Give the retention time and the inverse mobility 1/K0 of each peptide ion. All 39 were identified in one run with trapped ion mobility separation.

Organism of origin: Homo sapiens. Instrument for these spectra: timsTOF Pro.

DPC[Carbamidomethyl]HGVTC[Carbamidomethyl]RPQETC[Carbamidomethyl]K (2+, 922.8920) RT 18.5 min; 1/K0 = 1.070
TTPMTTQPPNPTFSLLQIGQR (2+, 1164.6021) RT 81.9 min; 1/K0 = 1.279
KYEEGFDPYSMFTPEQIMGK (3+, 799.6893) RT 83.8 min; 1/K0 = 0.917
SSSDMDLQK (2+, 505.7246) RT 30.6 min; 1/K0 = 0.826
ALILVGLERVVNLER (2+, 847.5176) RT 78.0 min; 1/K0 = 1.174
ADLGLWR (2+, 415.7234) RT 52.2 min; 1/K0 = 0.760
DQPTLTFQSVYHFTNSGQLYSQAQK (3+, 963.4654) RT 76.5 min; 1/K0 = 1.174
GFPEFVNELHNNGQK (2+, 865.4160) RT 55.4 min; 1/K0 = 1.140
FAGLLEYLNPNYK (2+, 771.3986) RT 85.4 min; 1/K0 = 1.007
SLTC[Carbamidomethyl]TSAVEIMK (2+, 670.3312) RT 49.7 min; 1/K0 = 0.969
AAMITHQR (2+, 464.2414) RT 1.2 min; 1/K0 = 0.808
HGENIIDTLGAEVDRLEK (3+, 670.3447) RT 76.3 min; 1/K0 = 0.964
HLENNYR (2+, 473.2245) RT 0.4 min; 1/K0 = 0.819
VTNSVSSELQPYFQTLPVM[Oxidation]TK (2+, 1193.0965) RT 79.1 min; 1/K0 = 1.272
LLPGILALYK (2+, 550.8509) RT 81.1 min; 1/K0 = 0.878
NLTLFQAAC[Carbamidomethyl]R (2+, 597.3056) RT 54.6 min; 1/K0 = 0.897
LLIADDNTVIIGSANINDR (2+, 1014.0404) RT 73.6 min; 1/K0 = 1.169
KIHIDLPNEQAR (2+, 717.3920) RT 35.8 min; 1/K0 = 0.996
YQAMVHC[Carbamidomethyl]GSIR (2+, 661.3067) RT 27.6 min; 1/K0 = 0.959
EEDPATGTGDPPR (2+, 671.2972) RT 23.8 min; 1/K0 = 0.912
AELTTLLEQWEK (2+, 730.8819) RT 83.9 min; 1/K0 = 1.014
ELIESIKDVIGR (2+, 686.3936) RT 67.7 min; 1/K0 = 1.005
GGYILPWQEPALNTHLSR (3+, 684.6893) RT 72.9 min; 1/K0 = 0.935
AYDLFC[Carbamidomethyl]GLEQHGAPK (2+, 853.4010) RT 58.9 min; 1/K0 = 1.109
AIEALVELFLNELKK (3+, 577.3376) RT 106.9 min; 1/K0 = 0.892
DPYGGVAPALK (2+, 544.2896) RT 45.0 min; 1/K0 = 0.886
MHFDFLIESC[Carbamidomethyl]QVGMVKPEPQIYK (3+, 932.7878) RT 77.7 min; 1/K0 = 1.080
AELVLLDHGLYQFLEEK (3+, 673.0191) RT 91.3 min; 1/K0 = 0.867
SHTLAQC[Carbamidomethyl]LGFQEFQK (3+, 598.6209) RT 57.0 min; 1/K0 = 0.826
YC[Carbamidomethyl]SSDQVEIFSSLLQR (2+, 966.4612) RT 84.1 min; 1/K0 = 1.149
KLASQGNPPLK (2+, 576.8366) RT 18.9 min; 1/K0 = 0.907
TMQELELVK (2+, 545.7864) RT 49.5 min; 1/K0 = 0.885
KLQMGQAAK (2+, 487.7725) RT 4.0 min; 1/K0 = 0.827
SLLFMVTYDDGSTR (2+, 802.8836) RT 78.1 min; 1/K0 = 1.054
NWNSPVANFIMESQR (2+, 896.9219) RT 79.1 min; 1/K0 = 1.103
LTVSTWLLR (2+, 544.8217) RT 72.3 min; 1/K0 = 0.882
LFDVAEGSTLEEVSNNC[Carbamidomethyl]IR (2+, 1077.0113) RT 72.1 min; 1/K0 = 1.202
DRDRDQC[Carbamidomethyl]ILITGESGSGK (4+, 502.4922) RT 32.7 min; 1/K0 = 0.795
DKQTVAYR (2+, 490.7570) RT 7.6 min; 1/K0 = 0.815